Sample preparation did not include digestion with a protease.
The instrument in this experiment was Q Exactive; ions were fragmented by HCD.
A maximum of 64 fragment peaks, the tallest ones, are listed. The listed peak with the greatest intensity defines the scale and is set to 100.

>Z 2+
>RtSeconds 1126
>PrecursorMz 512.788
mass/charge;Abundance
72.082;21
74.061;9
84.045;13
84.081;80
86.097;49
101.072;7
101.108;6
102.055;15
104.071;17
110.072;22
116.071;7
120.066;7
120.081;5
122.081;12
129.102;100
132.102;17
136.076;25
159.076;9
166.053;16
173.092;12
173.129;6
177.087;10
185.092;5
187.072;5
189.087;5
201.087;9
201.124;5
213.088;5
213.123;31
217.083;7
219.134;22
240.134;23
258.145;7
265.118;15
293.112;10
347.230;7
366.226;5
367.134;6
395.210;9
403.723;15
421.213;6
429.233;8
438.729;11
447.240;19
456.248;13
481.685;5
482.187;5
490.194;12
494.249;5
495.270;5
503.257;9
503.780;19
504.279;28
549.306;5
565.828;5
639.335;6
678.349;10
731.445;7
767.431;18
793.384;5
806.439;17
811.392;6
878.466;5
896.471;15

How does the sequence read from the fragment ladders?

From precursor m/z 512.788 and charge 2+, the neutral mass comes to 1023.561 Da.

Reading the y ions from the C-terminus, with water plus a proton (19.018) as the start:
y1 132.102: +113.084 = L/I
y2 219.134: +87.032 = S
y3 347.230: +128.096 = K
y5 639.335: +292.105 = perhaps E + Y (order unknown)
y6 767.431: +128.096 = K
y7 896.471: +129.040 = E
MH+ - last y ion: 128.10 = K

From a start of one proton (1.007), the b ions read from the N-terminal end:
b2 258.145: +257.138 = perhaps E + K, or R + T (order unknown)
b4 549.306: +291.161 = perhaps K + Y (order unknown)
b5 678.349: +129.043 = E
b6 806.439: +128.090 = K
From the final b ion to the full peptide (MH+, water subtracted): 200.12 = perhaps L/I + S, or T + V (order unknown)

Between the cleavages of b 549.306 and y 639.335, by the precursor mass: 163.07 = Y

The peptide KEKYEKSL is the match, with a theoretical mass of 1023.560 Da. Caveat: nothing in these steps tells L from I.

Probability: 0.99
Annotated peaks:
- 84.05: E-H2O immonium
- 84.08: K-NH3 immonium
- 86.10: L/I immonium
- 101.11: a1+
- 102.06: E immonium
- 132.10: y1+
- 136.08: Y immonium
- 201.12: y2-H2O+
- 219.13: y2+
- 240.13: b2-H2O+
- 258.15: b2+
- 347.23: y3+
- 395.21: b6-NH3++
- 403.72: b6++
- 438.73: b7-NH3++
- 447.24: b7++
- 503.78: parent-H2O++
- 504.28: parent-NH3++
- 549.31: b4+
- 639.34: y5+
- 678.35: b5+
- 767.43: y6+
- 806.44: b6+
- 878.47: y7-H2O+
- 896.47: y7+